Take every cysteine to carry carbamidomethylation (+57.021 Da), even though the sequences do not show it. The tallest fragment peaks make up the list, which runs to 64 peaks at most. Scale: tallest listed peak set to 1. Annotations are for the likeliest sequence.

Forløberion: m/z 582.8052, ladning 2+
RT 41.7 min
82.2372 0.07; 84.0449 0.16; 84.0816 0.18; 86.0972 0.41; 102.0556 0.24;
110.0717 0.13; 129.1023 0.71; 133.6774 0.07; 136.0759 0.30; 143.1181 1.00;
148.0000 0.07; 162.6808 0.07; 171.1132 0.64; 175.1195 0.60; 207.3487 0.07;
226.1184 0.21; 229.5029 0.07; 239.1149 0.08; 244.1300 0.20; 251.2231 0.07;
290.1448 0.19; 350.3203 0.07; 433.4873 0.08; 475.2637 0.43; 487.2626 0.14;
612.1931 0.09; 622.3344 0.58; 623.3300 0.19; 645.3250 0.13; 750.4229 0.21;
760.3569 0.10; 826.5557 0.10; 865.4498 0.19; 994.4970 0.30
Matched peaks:
mz,ion
175.12,y(1)
290.14,y(2)
475.26,y(4)
622.33,y(5)
750.42,y(6)
865.45,y(7)
994.50,y(8)
171.11,b(2)
143.12,a(2)
244.13,int DK
84.04,immonium E-H2O
84.08,immonium K-NH3
86.10,immonium L/I
102.06,immonium E
Leading candidate: GLEDKFGKDR
Reliability: high, 99%
Lower-ranked matches: nothing close
Modifications: none | Molecular formula: C50H81N15O17 | Precursor error: +2.0 ppm | Matched intensity: 66% | Protein match: Pyruvate dehydrogenase E1 component subunit beta (LtaPh_2518000, A0A640KP99) | Protein's organism: Leishmania tarentolae | Measured neutral mass: 1163.596 Da

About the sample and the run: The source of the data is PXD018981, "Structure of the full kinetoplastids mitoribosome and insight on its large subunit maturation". The study covers Leishmania tarentolae and Trypanosoma cruzi cruzi. The peptides result from digestion with trypsin. Analysis was carried out on Q Exactive.